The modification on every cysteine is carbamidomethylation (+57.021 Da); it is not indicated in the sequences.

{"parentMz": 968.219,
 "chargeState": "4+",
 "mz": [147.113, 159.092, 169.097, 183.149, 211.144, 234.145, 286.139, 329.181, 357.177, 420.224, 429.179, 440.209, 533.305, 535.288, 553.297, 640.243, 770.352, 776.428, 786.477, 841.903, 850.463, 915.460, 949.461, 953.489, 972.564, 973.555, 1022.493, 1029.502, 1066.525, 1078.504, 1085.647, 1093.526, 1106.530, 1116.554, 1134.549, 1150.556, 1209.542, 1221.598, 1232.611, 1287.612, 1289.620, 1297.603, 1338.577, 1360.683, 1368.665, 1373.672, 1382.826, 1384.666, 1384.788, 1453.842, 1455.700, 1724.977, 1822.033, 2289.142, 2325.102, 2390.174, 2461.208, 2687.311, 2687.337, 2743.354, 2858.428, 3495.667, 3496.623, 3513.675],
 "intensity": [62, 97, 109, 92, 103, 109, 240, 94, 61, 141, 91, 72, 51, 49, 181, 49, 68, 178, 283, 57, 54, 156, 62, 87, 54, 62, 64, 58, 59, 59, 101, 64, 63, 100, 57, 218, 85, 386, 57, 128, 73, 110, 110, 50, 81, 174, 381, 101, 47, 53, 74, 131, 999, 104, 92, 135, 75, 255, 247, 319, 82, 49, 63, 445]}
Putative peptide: LGDAPAMENNLGPEATGPSRPLPEAPHGAMDSGVLWSK (high, 99%)
Elemental formula: C167H261N47O55S2
Matched intensity: 39%
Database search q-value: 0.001
Stretches of unproven order: L1-D3, P5-L11, P13-E14, P18-E24, M30-D31, S32-V34
Assigned peaks: 3513.68 (y34) | 2687.34 (y26) | 286.14 (b3) | 1150.56 (y11) | 776.43 (y7) | 915.46 (y27^3+) | 420.22 (y3) | 2390.17 (y23) | 1287.61 (y12) | 234.15 (y2) | 2289.14 (y22) | 1384.67 (y13) | 1116.55 (y21^2+) | 159.09 (Imm-W) | 329.18 (a4) | 429.18 (int. PAME) | 2461.21 (y24) | 1455.70 (y14) | 1093.53 (y10) | 1022.49 (y9) | 3496.62 (y34-NH3) | 147.11 (y1) | 357.18 (b4) | 1029.50 (b21-H2O^2+) | 1134.55 (b23-H2O^2+) | 533.31 (y4) | 3495.67 (y34-H2O)

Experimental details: In terms of species, the sample is from Cricetulus griseus. Sample conditions: strain: CHO cells; material: cells; extract: membrane fraction. Enzyme used for proteolysis: trypsin. Note that the instrument was Q Exactive HF. Fragment m/z values are singly charged equivalents where a charge could be assigned, and as recorded otherwise.